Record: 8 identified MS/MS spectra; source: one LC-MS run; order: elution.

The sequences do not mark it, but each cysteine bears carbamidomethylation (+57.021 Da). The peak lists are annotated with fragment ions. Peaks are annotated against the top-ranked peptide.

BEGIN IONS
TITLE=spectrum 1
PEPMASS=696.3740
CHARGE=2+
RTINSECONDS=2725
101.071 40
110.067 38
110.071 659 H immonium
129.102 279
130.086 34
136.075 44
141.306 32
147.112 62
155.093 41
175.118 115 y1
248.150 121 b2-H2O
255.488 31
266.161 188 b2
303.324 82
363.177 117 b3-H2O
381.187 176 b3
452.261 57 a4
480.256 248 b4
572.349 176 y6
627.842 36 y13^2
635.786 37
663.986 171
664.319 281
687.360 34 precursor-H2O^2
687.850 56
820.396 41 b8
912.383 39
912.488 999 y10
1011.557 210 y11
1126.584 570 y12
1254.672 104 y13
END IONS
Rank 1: HKDVPAGDIGVGAR
Estimated confidence: very likely, 90%
Error: +1.2 ppm

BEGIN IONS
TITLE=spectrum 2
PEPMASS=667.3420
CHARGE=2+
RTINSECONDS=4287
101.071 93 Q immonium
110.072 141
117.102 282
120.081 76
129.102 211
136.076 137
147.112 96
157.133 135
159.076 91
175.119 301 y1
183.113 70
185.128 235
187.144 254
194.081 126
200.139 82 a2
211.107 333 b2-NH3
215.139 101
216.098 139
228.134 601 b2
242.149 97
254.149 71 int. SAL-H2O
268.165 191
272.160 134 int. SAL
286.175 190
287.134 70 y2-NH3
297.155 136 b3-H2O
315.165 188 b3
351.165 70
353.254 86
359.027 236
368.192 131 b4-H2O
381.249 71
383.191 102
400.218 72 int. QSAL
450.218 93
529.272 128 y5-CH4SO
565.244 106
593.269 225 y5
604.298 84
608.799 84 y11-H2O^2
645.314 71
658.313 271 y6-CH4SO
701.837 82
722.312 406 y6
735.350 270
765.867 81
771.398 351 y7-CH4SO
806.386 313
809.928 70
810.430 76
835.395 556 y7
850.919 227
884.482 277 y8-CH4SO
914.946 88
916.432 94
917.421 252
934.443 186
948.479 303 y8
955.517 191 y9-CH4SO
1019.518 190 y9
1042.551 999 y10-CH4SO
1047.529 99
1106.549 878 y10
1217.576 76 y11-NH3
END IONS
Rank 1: VQSALLEAM[Oxidation]AER
Estimated confidence: near certain, 99%
Error: -1.0 ppm

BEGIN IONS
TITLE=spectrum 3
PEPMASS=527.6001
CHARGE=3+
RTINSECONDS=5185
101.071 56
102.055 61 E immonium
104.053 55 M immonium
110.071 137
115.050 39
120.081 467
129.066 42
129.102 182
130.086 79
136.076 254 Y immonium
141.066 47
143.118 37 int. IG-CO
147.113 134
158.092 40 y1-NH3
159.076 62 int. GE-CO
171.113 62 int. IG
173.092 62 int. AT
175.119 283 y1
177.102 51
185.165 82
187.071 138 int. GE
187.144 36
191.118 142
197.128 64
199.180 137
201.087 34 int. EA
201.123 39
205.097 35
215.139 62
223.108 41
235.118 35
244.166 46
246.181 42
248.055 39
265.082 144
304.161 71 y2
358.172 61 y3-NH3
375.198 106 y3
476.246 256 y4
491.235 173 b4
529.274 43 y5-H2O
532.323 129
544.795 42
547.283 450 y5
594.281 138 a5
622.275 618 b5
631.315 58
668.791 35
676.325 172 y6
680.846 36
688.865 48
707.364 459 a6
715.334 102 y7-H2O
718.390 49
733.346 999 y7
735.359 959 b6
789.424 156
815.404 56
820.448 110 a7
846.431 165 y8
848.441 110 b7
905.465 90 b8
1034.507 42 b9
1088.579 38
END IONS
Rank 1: RNYGMLIGEATAER
Estimated confidence: near certain, 99%
Error: +0.5 ppm

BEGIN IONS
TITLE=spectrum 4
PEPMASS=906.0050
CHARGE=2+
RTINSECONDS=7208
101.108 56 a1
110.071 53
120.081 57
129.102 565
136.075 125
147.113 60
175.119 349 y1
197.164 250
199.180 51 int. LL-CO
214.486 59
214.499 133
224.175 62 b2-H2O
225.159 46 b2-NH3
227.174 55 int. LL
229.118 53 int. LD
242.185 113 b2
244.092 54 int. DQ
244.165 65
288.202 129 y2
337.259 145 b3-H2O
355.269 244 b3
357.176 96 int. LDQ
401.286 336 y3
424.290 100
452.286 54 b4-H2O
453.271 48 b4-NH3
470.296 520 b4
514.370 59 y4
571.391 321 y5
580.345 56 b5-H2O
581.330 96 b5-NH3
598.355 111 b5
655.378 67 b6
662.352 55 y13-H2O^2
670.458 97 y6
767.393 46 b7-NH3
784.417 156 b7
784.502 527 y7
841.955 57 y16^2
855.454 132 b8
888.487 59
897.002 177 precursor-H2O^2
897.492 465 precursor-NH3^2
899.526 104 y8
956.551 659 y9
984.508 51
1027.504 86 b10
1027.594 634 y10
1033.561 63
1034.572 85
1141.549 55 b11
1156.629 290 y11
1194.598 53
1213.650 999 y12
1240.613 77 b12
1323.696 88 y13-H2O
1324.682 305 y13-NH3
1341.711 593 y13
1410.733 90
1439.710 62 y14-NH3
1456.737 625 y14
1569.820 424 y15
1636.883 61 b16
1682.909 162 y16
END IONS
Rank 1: KLLDQGEAGDNVGILLR
Estimated confidence: very likely, 85%
Alternative assignments: KLLDQGEAGDNVGLLLR [long shot, 15%]
I/L variants: identical fragment masses.
Error: +0.3 ppm

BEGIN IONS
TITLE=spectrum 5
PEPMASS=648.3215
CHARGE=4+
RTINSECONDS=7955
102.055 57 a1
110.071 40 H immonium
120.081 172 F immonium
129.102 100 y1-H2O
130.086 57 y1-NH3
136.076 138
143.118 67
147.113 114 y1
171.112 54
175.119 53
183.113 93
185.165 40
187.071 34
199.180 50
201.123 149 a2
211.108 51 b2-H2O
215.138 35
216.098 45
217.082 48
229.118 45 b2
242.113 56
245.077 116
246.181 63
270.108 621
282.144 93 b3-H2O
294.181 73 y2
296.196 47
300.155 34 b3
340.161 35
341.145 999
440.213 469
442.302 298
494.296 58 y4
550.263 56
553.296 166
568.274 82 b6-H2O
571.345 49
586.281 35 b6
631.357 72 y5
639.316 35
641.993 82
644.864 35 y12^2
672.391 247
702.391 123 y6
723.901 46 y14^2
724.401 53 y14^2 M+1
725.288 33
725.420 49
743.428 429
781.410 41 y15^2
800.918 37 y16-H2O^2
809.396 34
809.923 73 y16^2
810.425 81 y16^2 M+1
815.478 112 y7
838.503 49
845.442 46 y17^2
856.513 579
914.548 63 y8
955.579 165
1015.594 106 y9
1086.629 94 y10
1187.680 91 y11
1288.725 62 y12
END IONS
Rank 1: EVAANTADEAGDGTTTATVLAHSIFK
Estimated confidence: near certain, 99%
Error: +0.4 ppm

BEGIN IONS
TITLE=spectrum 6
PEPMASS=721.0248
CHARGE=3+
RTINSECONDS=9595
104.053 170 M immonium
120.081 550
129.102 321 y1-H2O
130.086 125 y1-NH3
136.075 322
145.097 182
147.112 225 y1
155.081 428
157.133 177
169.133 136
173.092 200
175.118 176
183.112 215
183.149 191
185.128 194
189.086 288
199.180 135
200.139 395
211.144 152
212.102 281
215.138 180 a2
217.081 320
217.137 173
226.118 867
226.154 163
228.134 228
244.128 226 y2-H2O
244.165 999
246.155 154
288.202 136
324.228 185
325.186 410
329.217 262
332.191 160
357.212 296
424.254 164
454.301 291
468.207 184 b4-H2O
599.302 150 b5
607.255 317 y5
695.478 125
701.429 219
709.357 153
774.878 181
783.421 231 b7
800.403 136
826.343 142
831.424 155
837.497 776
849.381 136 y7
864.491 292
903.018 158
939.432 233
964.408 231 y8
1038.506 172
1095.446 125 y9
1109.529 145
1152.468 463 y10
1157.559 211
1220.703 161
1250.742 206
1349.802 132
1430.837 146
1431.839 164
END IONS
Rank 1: ELQDIIAILGMDELSEEDK
Estimated confidence: very likely, 90%
Error: +0.8 ppm

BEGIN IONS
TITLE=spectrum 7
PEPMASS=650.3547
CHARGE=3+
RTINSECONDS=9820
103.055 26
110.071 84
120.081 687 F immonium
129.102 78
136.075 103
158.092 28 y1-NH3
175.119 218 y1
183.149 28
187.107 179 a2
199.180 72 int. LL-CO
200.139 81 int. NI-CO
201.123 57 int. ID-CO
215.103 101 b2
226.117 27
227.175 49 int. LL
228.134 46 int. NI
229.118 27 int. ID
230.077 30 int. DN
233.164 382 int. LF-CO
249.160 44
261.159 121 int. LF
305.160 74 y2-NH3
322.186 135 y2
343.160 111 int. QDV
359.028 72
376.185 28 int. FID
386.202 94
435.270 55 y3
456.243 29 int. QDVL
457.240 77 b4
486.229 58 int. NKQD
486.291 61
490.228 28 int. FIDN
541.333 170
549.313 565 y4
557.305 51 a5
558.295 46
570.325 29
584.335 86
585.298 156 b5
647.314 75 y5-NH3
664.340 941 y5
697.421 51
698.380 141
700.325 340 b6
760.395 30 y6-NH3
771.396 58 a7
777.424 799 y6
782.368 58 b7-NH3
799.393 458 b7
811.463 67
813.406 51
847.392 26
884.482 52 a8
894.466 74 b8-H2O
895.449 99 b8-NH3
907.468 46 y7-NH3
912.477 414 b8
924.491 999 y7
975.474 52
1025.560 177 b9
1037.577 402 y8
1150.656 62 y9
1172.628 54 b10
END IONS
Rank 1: DVNKQDVLLFIDNIFR
Estimated confidence: near certain, 99%
Error: +0.2 ppm

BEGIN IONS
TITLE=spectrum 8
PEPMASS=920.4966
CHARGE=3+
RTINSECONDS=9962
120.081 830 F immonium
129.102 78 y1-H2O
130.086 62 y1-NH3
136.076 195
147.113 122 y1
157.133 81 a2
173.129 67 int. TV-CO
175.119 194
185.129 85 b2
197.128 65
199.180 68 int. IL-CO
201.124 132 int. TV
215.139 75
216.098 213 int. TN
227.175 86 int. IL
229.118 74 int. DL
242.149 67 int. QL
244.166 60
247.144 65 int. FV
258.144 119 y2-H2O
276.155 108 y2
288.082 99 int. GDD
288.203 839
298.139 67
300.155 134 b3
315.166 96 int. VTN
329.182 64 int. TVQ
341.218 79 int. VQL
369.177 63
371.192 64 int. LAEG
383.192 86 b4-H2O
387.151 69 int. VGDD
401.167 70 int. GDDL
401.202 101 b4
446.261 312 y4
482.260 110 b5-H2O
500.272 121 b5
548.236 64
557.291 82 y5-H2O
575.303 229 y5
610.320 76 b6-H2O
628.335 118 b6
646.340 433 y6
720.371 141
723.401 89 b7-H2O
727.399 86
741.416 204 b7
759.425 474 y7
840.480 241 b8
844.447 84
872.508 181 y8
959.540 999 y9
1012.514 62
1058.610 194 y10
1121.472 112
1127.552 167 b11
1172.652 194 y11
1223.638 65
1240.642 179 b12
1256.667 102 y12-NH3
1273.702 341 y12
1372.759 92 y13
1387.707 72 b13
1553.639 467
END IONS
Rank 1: LADTVQLVGDDLFVTNVSILAEGIEK
Estimated confidence: near certain, 99%
Error: +1.4 ppm

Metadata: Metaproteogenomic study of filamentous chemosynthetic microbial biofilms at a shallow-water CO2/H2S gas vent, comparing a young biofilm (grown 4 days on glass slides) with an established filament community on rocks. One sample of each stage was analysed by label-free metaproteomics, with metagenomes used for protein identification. Proteins extracted in Laemmli buffer with DTT, sonication, 95 °C, then urea; SDS-PAGE in-gel tryptic digest; label-free nanoLC-MS/MS on C18 with Q Exactive HF, data-dependent top-20 HCD; X!Tandem search against metagenomes. Digested with trypsin.